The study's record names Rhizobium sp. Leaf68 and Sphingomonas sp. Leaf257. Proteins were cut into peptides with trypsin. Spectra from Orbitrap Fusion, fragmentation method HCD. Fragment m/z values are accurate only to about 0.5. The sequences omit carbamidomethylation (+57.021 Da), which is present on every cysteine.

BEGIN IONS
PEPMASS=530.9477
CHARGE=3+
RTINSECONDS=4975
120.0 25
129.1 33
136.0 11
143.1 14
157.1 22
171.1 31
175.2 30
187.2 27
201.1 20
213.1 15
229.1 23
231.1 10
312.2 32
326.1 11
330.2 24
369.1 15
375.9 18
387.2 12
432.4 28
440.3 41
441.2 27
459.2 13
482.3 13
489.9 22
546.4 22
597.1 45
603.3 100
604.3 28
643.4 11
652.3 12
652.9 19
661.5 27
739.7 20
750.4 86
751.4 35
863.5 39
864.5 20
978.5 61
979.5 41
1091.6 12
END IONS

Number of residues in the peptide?
It has 13 residues.

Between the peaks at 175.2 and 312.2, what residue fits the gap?
The residue matching the gap of 137.0 is histidine (H), residue mass 137.1.

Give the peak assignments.
175.2 y1
312.2 y2
440.3 y3
603.3 y4
750.4 y5
375.9 y5 2+
863.5 y6
432.4 y6 2+
978.5 y7
489.9 y7 2+
1091.6 y8
546.4 y8 2+
597.1 y9 2+
661.5 y10 2+
739.7 y12 2+
171.1 b2
482.3 b5-H2O
143.1 a2
120.0 imm. F
136.0 imm. Y
604.3 y4 isotope
751.4 y5 isotope
864.5 y6 isotope
979.5 y7 isotope

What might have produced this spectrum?
LGVETIDLFYQHR
Confidence in the match: very high

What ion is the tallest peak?
The ion observed at m/z 603.3 is y4. It represents the last 4 residues (YQHR), charge 1+.

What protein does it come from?
Aldo/keto reductase (N4G62_16395, A0ABU5LUJ3, Sphingomonas sanguinis), residues 115 to 127 (shared; other genes: 4).